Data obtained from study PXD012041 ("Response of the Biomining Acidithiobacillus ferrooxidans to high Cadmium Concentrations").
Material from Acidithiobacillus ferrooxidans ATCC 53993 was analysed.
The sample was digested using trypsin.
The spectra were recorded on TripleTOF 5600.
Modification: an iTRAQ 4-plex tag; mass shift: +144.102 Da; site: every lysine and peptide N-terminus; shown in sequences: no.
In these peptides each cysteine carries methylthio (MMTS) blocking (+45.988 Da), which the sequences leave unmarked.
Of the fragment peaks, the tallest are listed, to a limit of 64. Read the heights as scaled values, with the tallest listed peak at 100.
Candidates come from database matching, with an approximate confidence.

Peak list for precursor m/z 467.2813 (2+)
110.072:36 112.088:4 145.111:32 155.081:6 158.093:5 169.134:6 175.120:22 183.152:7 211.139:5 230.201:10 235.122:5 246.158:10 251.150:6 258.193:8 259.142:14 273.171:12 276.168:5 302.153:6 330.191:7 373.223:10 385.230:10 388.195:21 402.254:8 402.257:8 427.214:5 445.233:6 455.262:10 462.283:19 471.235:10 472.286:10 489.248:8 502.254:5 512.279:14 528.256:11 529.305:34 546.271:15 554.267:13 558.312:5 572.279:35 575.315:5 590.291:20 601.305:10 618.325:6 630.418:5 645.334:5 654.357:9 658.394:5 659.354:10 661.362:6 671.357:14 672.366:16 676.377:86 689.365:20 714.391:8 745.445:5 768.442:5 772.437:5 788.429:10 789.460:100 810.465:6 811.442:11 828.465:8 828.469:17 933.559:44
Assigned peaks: 676.377: y6 | 933.559: precursor | 529.305: y5 | 145.111: intact tag | 175.120: y1 | 462.283: b3 | 512.279: y5-NH3 | 259.142: y2-NH3 | 472.286: y4 | 455.262: y4-NH3 | 230.201: a1 | 659.354: y6-NH3 | 258.193: b1 | 658.394: b5 | 276.168: y2 | 158.093: y1-NH3 | 112.088: immonium R-NH3
Hits:
- IFGPVTR, probability 99%
Formula: C41[13C]3H72N11[15N]O10
Calculated mass: 932.5565 Da
Mass error: -9.1 ppm
From protein: Large ribosomal subunit protein uL14 (rplN, B5ELY9)
Protein positions: 98-104
Precursor neutral mass: 932.548 Da